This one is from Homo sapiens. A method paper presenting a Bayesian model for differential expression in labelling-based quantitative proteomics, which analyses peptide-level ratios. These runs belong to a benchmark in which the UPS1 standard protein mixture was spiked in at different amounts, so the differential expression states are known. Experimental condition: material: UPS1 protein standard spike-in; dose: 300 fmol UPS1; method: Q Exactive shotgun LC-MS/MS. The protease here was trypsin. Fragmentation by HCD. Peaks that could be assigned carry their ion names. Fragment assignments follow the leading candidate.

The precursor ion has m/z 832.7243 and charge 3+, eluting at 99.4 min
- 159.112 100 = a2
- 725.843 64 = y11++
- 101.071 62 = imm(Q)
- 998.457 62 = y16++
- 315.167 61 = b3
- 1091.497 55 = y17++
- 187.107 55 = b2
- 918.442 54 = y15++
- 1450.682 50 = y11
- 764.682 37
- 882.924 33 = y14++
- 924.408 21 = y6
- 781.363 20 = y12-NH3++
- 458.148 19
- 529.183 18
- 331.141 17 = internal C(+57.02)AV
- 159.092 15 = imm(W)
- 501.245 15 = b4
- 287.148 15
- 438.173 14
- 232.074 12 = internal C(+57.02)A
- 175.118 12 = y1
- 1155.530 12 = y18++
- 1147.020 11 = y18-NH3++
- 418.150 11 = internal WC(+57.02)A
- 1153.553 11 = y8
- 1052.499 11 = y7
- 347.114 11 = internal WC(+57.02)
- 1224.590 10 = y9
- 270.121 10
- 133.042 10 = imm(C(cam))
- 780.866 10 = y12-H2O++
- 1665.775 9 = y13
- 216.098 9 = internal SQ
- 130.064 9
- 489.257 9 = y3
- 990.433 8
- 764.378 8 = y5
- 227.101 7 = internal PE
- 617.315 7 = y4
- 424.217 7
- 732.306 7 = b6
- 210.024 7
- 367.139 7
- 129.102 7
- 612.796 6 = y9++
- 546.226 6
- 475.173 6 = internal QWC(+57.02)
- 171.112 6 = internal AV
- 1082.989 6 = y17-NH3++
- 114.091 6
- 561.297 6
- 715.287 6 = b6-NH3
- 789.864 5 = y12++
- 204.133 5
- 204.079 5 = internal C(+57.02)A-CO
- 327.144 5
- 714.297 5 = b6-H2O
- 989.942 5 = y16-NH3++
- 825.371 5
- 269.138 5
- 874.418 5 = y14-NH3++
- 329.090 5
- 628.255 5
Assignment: SVQWC(+57.02)AVSQPEATKC(+57.02)FQWQR, very high
Calculated mass: 2495.1474 Da
Error: +1.5 ppm
Backbone bonds with an ion: 16 of 19
From protein: Lactotransferrin (LTF, P02788)
Residues: 24-43
Measured neutral mass: 2495.151 Da
Order not shown by the fragments: S1-V2, P10-E11, W18-Q19